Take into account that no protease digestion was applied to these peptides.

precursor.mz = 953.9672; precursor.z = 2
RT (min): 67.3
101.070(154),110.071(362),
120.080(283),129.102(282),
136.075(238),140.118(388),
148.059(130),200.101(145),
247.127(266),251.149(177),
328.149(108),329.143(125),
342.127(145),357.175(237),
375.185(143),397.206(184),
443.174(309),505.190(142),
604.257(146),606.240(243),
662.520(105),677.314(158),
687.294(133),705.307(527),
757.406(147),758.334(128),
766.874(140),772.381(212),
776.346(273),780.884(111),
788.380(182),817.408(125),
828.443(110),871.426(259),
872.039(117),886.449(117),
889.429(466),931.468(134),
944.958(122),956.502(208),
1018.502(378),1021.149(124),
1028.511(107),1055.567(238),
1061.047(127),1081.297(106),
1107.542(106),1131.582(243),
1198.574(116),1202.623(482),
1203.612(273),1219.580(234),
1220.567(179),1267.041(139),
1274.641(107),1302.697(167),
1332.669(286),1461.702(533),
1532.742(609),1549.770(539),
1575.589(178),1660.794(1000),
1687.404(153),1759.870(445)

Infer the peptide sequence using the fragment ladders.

Precursor at m/z 953.9672 and 2+, hence neutral mass 1905.920 Da.

The y ions, taken from the C-terminus, build up from water plus a proton (19.018):
y1 148.059: +129.041 = E
y2 247.127: +99.068 = V
y3 375.185: +128.058 = Q
y(n) 931.468: +556.283 = an unresolved gap
y(n) 1018.502: +87.034 = S
y(n) 1131.582: +113.080 = L/I
y(n) 1202.623: +71.041 = A
Intact peptide (MH+) less the final y ion: 704.30 = an unresolved gap

b-ion series, N-terminus onward, starting at 1.007 (a proton):
b(n) 328.149: +327.142 = an unresolved gap
b(n) 443.174: +115.025 = D
b(n) 606.240: +163.066 = Y
b(n) 705.307: +99.067 = V
b(n) 776.346: +71.039 = A
b(n) 889.429: +113.083 = L/I
b(n) 1219.580: +330.151 = an unresolved gap
b(n) 1332.669: +113.089 = L/I
b(n) 1461.702: +129.033 = E
b(n) 1532.742: +71.040 = A
b(n) 1660.794: +128.052 = Q
b(n) 1759.870: +99.076 = V
What remains between the final b ion and the whole peptide (MH+, less water)? 129.05 = E

From b 1219.580, y 931.468 and the neutral mass: 243.11 = a gap consistent with D + K, or G + W, or R + S

Combined: [327.142]DYVALS[243.11]LEAQVE. These steps give only the mass of each gap. Mass does not tell L from I, so L stands for either.

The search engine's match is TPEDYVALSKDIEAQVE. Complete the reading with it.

327.142 Da is TPE, whose residues add up to 327.143.
243.11 Da is KD, whose residues add up to 243.122.
Peptide mass: 1905.921 Da (calculated).

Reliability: 0.99
Peaks accounted for: y1 at 148.059; y2 at 247.127; y3 at 375.185; y8 at 931.468; y9 at 1018.502; y10 at 1131.582; y11 at 1202.623; b3 at 328.149; b4 at 443.174; b5 at 606.240; b6 at 705.307; b7 at 776.346; b8 at 889.429; b11 at 1219.580; b12 at 1332.669; b13 at 1461.702; b14 at 1532.742; b14²⁺ at 766.874; b15 at 1660.794; b16 at 1759.870; y3-H2O at 357.175; b6-H2O at 687.294; b7-H2O at 758.334; b8-H2O at 871.426; a6 at 677.314; p-H2O²⁺ at 944.958; internal-AQ at 200.101; internal-EAQ at 329.143; internal-PED at 342.127; internal-PEDY at 505.190; internal-PEDYV at 604.257; imm(Q) at 101.070; imm(Y) at 136.075